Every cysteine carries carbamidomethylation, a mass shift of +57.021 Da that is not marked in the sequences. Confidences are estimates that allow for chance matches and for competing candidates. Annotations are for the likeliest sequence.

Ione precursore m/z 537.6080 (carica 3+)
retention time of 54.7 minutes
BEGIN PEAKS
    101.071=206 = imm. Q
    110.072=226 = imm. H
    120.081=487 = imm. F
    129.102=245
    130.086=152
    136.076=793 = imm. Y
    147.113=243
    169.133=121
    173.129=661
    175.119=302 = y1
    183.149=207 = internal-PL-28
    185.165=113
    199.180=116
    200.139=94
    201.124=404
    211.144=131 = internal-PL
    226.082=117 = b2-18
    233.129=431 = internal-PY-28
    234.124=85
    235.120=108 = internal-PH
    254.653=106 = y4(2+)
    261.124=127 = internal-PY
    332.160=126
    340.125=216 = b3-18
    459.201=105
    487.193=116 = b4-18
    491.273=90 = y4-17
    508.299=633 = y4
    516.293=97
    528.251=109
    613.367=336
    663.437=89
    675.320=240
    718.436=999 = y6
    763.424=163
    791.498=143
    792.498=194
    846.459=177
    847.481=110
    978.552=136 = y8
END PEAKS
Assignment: ENNFQPYPLPHVR
Confidence: 0.90
Modifications: none | Monoisotopic mass: 1609.8001 Da | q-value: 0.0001 | Organism: Homo sapiens | Observed mass: 1609.802 Da | Order not shown by the fragments: E1-Q5, P6-Y7, P8-L9, P10-V12

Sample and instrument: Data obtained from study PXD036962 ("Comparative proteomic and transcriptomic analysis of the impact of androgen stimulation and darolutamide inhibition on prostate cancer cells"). The sample was obtained from Homo sapiens. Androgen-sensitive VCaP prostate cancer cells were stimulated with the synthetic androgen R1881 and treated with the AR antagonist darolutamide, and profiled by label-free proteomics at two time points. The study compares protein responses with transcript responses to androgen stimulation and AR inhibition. Sample conditions: strain: VCaP; material: prostate cancer cell line. Digestion: trypsin. Instrument: Q Exactive Plus (fragmentation by HCD).